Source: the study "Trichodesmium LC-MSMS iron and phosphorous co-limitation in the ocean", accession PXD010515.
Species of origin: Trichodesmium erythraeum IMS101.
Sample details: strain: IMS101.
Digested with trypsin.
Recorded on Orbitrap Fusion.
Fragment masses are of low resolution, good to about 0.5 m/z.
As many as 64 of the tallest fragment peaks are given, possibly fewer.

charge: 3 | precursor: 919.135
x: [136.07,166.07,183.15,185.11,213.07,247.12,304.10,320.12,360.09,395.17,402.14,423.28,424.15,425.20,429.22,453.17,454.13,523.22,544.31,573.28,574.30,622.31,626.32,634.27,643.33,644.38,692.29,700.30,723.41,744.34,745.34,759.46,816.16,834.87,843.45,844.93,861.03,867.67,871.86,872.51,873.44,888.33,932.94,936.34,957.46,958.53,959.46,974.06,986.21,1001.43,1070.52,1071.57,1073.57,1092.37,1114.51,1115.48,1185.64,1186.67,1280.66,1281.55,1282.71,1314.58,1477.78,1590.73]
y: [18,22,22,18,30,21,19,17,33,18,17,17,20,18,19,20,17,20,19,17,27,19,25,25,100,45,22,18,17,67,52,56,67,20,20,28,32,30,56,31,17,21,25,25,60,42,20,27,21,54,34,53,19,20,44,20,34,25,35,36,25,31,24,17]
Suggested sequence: ENQVSDFIQTTPDPIINVTPGSNIR
Confidence in the match: 90%
Modified residues: none
Matched intensity: 25%
Backbone bonds with an ion: 7 of 24
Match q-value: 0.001
Protein's organism: Trichodesmium erythraeum
Measured neutral mass: 2754.383 Da
Stretches of unproven order: E1-D13, P14-I15, P20-S22, N23-R25
Peaks accounted for: y6 (643.33), y7 (744.34), y9 (957.46), y6 13C (644.38), y9 13C (958.53), y12 (1280.66), y10 (1070.52), y6-NH3 (626.32), y8 (843.45), b4-H2O (453.17), y3 (402.14)